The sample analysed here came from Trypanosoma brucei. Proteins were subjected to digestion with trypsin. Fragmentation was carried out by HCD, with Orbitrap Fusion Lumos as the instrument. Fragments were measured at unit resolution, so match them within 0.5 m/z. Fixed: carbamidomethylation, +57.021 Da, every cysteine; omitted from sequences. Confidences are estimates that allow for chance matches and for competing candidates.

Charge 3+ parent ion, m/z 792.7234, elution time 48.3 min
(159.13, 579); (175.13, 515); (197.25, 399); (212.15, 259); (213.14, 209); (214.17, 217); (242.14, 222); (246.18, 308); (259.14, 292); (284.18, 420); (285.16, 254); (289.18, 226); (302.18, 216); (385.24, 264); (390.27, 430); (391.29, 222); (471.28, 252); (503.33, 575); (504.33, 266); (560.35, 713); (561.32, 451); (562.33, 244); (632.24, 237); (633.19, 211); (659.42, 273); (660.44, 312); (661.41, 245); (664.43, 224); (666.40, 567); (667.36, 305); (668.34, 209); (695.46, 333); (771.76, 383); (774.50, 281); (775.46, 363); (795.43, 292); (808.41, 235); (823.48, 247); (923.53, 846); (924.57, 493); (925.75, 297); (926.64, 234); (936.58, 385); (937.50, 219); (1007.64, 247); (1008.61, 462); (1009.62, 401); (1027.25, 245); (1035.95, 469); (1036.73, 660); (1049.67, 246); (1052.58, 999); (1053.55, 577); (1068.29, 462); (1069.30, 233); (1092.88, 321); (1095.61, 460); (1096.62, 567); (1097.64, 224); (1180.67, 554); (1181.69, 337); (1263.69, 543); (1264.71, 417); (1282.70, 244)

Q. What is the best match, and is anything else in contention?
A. KIGYSEEEIM[Oxidation]KEEQYLTNR
Assignment confidence: 0.99

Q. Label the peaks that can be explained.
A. y1 +R 175.13; y2 +N 289.18; y3 +T 390.27; y4 +L 503.33; y5 +Y 666.40; y7 +EQ 923.53; y8 +E 1052.58; y9 +K 1180.67; y10(2+) +M[Oxidation] 664.43; y17(2+) 1068.29; b2 +KI 242.14; b8 936.58; b9 +I 1049.67; b6-H2O 660.44; a2 214.17; y5 13C 667.36; y7 13C 924.57; y8 13C 1053.55; y9 13C 1181.69

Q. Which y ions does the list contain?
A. y1, y2, y3, y4, y5, y7, y8, y9, y10 and y17.

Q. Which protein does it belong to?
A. Uncharacterized protein (Tb11.39.0010, Q386X1), residues 201 to 219 (other genes whose proteins hold it: 2).